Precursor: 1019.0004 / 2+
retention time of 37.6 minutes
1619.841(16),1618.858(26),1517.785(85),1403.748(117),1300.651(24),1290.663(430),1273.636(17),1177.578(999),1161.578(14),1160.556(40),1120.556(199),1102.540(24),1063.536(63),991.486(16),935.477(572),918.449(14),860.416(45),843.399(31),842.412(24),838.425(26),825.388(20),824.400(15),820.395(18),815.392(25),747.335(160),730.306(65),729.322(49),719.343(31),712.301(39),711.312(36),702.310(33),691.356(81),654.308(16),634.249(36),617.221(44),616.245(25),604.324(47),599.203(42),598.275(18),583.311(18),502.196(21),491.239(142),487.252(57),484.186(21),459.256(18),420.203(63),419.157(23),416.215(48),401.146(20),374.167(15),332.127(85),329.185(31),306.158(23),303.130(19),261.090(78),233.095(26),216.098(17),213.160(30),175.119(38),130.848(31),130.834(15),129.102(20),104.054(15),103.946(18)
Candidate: MEASTNLIGGQPFSIANMR (99%)
Formula: C86H141N25O28S2 | Calculated mass: 2035.9819 Da | Precursor mass error: +2.1 ppm | Share of listed intensity explained: 86% | Bond coverage: 17 of 18 | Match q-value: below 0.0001 | Neutral mass: 2035.986 Da
Fragment ions:
1619.841(16) unassigned,1618.858(26) unassigned,1517.785(85) y14,1403.748(117) y13,1300.651(24) unassigned,1290.663(430) y12,1273.636(17) y12-NH3,1177.578(999) y11,1161.578(14) unassigned,1160.556(40) y11-NH3,1120.556(199) y10,1102.540(24) unassigned,1063.536(63) y9,991.486(16) unassigned,935.477(572) y8,918.449(14) y8-NH3,860.416(45) b8,843.399(31) b8-NH3,842.412(24) b8-H2O,838.425(26) y7,825.388(20) unassigned,824.400(15) unassigned,820.395(18) unassigned,815.392(25) unassigned,747.335(160) b7,730.306(65) b7-NH3,729.322(49) b7-H2O,719.343(31) a7,712.301(39) unassigned,711.312(36) unassigned,702.310(33) unassigned,691.356(81) y6,654.308(16) unassigned,634.249(36) b6,617.221(44) b6-NH3,616.245(25) b6-H2O,604.324(47) y5,599.203(42) unassigned,598.275(18) unassigned,583.311(18) unassigned,502.196(21) b5-H2O,491.239(142) y4,487.252(57) unassigned,484.186(21) unassigned,459.256(18) unassigned,420.203(63) y3,419.157(23) b4,416.215(48) internal STNL,401.146(20) b4-H2O,374.167(15) internal ASTN,332.127(85) b3,329.185(31) unassigned,306.158(23) y2,303.130(19) internal STN,261.090(78) b2,233.095(26) a2,216.098(17) internal TN,213.160(30) unassigned,175.119(38) y1,130.848(31) unassigned,130.834(15) unassigned,129.102(20) unassigned,104.054(15) imm(M),103.946(18) unassigned

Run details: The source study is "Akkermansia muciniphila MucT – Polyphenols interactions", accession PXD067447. Species: Akkermansia muciniphila ATCC BAA-835. Conditions of this sample: strain: MucT (ATCC BAA-835); material: cells; medium: basal medium; treatment: vehicle control; time: 21 h. Cleaved with trypsin. Instrument: Orbitrap Exploris 480 (fragmentation by HCD).